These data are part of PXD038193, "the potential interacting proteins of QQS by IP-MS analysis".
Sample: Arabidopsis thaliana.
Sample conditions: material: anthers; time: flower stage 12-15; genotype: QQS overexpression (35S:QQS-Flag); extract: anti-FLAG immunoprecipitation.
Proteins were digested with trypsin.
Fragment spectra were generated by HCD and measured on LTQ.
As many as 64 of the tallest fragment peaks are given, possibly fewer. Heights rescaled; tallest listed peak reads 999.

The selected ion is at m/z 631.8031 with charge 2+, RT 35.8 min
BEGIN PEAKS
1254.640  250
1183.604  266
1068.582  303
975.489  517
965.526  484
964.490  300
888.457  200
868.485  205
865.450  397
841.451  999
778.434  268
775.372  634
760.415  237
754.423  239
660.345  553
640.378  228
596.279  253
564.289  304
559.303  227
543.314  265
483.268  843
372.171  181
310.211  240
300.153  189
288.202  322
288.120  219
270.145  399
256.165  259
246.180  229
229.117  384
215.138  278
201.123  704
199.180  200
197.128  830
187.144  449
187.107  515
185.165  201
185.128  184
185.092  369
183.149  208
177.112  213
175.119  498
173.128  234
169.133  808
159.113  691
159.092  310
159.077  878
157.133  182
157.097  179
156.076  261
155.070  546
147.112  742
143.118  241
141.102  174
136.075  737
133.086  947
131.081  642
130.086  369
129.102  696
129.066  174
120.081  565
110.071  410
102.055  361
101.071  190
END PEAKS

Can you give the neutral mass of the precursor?
1261.592 Da, which is the difference m/z − 1.00728 multiplied by 2.

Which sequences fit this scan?
SAESLDGWEIR [99%]

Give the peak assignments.
102.055 imm. E
131.081 a2
159.077 b2
159.092 imm. W
175.119 y1
288.120 b3
288.202 y2
660.345 y5
775.372 y6
888.457 y7
975.489 y8
Probably mixed in: VSTLAAQHGVPVIADGGISNSGHIVK/4 at m/z 632.60, with y1 147.112, b2 187.107, y2 246.180, b6 543.314, y6 640.378, y7 754.423, y8 841.451, b9 865.450, y11 1068.582, y12 1183.604, y13 1254.640